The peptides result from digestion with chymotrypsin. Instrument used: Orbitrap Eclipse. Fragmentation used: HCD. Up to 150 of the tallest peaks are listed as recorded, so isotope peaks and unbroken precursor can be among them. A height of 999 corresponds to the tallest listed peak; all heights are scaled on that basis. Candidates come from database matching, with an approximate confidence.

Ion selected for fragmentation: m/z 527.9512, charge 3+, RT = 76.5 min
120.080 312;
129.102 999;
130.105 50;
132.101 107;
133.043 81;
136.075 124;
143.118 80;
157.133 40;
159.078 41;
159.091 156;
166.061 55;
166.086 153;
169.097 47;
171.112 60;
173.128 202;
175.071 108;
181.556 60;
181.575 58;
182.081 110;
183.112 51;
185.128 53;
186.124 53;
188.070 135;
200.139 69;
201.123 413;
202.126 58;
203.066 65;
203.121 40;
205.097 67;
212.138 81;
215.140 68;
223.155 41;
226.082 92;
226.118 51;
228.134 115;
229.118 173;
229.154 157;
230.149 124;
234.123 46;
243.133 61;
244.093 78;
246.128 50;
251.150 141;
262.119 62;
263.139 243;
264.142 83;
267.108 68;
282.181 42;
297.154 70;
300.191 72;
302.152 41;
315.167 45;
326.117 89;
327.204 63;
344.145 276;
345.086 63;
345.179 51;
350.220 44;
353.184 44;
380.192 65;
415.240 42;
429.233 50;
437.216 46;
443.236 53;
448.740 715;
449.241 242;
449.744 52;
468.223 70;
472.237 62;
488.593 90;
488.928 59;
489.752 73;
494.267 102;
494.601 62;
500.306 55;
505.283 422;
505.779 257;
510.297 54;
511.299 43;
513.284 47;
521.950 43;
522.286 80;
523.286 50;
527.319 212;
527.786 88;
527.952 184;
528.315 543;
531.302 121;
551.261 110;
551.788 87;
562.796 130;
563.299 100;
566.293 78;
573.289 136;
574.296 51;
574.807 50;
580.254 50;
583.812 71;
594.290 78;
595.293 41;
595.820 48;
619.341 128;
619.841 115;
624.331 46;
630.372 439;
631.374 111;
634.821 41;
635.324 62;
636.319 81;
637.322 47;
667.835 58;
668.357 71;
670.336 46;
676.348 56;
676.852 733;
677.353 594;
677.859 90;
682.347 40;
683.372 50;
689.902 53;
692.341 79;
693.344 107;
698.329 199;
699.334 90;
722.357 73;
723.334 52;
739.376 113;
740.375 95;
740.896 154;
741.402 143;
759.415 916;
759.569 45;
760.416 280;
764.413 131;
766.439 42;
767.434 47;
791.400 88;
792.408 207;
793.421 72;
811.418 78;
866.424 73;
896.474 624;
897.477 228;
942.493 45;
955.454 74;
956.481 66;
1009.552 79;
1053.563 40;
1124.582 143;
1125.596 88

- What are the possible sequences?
  TKDIDIHEVRIGW (99%)

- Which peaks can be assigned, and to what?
  int IG-CO	143.118
imm(W)	159.091
int IG	171.112
int DI-CO	201.123
int DI-CO M+1	202.126
y1	205.097
b2-H2O	212.138
int IH-CO	223.155
int DI	229.118
b2	230.149
int IH	251.150
y2	262.119
int HE	267.108
int DID	344.145
b3	345.179
int IHE	380.192
y7²⁺	448.740
y7²⁺ M+1	449.241
y7²⁺ M+2	449.744
b8-NH3²⁺	468.223
int KDID	472.237
y12³⁺	494.267
y12³⁺ M+1	494.601
y8²⁺	505.283
parent-H2O³⁺	521.950
parent-H2O³⁺ M+1	522.286
parent³⁺	527.952
y4	531.302
y9²⁺	562.796
y9²⁺ M+1	563.299
b5	573.289
b5 M+1	574.296
y10²⁺	619.341
y10²⁺ M+1	619.841
y5	630.372
y5 M+1	631.374
b6-H2O	668.357
y11²⁺	676.852
y11²⁺ M+1	677.353
y11²⁺ M+2	677.859
y12²⁺	740.896
y12²⁺ M+1	741.402
y6	759.415
y6 M+1	760.416
y7	896.474
y7 M+1	897.477
y8	1009.552
y9	1124.582